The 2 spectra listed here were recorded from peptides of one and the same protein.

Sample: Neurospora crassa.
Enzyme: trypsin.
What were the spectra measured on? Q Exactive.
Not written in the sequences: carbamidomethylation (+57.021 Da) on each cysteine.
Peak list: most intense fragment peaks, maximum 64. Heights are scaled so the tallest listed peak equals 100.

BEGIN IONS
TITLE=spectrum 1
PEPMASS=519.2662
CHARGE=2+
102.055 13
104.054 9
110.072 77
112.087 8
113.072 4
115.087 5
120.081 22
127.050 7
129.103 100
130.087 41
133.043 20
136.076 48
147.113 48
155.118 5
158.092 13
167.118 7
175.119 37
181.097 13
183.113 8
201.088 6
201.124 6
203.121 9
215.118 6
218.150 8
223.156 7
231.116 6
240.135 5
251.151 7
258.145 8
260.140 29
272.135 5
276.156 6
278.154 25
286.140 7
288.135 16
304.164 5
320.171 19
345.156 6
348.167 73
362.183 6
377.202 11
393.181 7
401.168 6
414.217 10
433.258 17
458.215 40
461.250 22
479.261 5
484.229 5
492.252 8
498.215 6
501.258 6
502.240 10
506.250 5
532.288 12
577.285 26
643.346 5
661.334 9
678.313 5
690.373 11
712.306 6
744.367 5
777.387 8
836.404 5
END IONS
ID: [Gln->pyro-Glu]-QVHIAETEK [secure, 99%]
Annotated peaks: {"E immonium": 102.055, "H immonium": 110.072, "y(1)-H2O": 129.103, "y(1)-NH3": 130.087, "y(1)": 147.113, "a(2)": 183.113, "y(2)-H2O": 258.145, "y(2)": 276.156, "a(3)": 320.171, "b(3)": 348.167, "y(3)": 377.202, "y(7)²⁺": 414.217, "a(4)": 433.258, "b(4)": 461.250, "y(4)": 506.250, "b(5)": 532.288, "y(5)": 577.285, "b(6)": 661.334, "y(6)": 690.373, "b(7)-H2O": 744.367}

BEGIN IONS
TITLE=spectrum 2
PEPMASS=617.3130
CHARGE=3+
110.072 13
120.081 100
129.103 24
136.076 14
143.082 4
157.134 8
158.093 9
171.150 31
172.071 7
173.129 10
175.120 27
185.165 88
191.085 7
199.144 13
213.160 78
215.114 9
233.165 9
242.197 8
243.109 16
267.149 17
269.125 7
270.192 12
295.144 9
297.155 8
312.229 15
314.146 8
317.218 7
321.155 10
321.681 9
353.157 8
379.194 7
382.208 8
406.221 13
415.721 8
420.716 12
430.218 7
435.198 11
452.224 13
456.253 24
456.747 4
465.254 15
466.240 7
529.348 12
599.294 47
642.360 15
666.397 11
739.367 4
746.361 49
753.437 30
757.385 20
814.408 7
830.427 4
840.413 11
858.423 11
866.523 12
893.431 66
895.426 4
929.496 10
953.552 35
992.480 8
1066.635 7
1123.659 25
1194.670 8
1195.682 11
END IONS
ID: RIKEDDTVFFFNYR [secure, 99%]
Annotated peaks: {"F immonium": 120.081, "Y immonium": 136.076, "y(1)-NH3": 158.093, "y(1)": 175.120, "a(2)": 242.197, "int(FF-CO)": 267.149, "b(2)": 270.192, "int(FF)": 295.144, "y(2)-NH3": 321.155, "b(5)²⁺": 321.681, "b(6)²⁺": 379.194, "b(7)-H2O²⁺": 420.716, "y(3)-NH3": 435.198, "y(3)": 452.224, "y(4)": 599.294, "b(5)": 642.360, "b(6)-H2O": 739.367, "y(5)": 746.361, "b(6)": 757.385, "b(7)-H2O": 840.413, "b(7)": 858.423, "y(6)": 893.431}

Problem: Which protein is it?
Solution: 2,3-bisphosphoglycerate-independent phosphoglycerate mutase (emp-6, Q7S5B2).

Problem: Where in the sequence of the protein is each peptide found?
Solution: RIKEDDTVFFFNYR (249-262), QVHIAETEK (327-335).

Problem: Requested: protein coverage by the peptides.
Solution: 23 out of 519 residues (4%).